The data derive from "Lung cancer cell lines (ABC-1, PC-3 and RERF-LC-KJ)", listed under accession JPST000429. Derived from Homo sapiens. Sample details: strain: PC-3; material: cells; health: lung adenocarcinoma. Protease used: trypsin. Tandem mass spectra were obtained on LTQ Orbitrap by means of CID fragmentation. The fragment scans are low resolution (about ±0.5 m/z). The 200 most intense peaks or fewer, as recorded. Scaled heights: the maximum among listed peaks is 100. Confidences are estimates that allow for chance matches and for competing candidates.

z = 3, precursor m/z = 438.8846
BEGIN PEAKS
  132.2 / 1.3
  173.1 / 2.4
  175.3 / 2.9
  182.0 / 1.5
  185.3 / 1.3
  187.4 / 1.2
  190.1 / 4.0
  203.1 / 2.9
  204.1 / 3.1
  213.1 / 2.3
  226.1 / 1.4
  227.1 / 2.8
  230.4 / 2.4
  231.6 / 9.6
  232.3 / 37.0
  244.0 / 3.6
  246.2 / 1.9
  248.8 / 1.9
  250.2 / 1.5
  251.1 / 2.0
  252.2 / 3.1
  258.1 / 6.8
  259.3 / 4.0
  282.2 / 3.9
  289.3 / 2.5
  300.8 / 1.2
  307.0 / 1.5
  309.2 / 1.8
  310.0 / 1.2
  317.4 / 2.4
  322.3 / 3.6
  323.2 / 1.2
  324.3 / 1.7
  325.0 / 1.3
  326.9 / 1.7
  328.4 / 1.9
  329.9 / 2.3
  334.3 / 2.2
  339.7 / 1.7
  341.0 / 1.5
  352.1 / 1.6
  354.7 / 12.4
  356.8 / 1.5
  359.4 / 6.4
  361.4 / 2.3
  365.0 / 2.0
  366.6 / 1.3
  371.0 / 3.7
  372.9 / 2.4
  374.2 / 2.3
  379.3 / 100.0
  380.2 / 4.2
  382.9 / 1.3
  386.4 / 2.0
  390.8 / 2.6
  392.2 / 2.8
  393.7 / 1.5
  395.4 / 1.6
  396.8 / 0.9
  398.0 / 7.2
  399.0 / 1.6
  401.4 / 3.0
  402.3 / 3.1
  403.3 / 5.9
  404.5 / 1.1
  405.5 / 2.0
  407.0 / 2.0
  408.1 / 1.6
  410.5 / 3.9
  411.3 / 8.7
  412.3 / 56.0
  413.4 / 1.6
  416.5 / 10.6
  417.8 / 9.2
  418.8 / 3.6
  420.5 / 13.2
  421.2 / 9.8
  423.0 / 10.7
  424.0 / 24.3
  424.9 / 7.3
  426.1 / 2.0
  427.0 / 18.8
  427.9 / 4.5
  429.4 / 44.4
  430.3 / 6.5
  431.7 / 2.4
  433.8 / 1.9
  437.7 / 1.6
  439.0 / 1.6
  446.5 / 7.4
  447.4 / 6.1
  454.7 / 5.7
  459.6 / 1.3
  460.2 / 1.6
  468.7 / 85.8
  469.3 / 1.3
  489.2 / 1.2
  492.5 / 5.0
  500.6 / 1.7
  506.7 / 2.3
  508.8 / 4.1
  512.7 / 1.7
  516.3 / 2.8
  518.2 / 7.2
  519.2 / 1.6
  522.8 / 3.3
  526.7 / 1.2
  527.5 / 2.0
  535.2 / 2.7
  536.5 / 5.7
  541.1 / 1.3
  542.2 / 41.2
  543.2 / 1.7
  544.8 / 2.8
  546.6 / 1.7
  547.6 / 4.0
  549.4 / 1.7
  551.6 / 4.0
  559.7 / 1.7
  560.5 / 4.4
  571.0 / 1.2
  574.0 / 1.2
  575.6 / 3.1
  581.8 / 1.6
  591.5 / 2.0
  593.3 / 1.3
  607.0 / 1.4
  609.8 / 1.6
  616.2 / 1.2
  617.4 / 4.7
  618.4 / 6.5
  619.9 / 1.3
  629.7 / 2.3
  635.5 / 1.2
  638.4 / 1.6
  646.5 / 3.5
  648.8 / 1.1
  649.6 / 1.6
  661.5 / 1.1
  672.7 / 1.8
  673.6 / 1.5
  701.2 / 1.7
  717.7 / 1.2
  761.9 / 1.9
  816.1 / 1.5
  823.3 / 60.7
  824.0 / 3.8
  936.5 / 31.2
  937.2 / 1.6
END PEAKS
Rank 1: SRENLAGAHM[+15.9949]GR, probability 0.60; or another sequence or form, probability 0.40
Observed mass: 1313.632 Da
Peaks accounted for: 175.3 = y1, 232.3 = y2, 379.3 = y3, 516.3 = y4, 936.5 = b9, 468.7 = b9^2, 542.2 = b10^2, 380.2 = y3+i